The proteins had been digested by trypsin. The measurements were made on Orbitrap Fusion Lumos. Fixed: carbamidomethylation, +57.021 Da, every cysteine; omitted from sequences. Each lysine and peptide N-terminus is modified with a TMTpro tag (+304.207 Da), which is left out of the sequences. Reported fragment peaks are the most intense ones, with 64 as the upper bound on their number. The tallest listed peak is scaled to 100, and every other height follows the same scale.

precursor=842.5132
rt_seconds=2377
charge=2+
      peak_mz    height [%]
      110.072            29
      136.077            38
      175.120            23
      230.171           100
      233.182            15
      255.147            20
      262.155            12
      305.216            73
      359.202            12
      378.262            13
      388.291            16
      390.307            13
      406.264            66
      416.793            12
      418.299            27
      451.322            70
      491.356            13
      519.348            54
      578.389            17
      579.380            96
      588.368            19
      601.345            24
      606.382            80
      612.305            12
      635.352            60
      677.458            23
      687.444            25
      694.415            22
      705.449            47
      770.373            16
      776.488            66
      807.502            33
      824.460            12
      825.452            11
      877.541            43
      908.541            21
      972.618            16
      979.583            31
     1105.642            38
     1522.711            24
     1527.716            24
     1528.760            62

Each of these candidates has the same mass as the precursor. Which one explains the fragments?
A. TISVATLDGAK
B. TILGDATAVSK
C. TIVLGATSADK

A (TISVATLDGAK). Matched b and y ions by option: 13 for A, 3 for B and 4 for C.

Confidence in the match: near certain
Peak annotations: 451.322 -> y1 | 579.380 -> y3 | 694.415 -> y4 | 807.502 -> y5 | 908.541 -> y6 | 979.583 -> y7 | 406.264 -> b1 | 519.348 -> b2 | 606.382 -> b3 | 705.449 -> b4 | 776.488 -> b5 | 877.541 -> b6 | 1105.642 -> b8 | 588.368 -> b3-18 | 687.444 -> b4-18 | 972.618 -> b7-18 | 491.356 -> a2 | 578.389 -> a3 | 677.458 -> a4 | 305.216 -> tag ion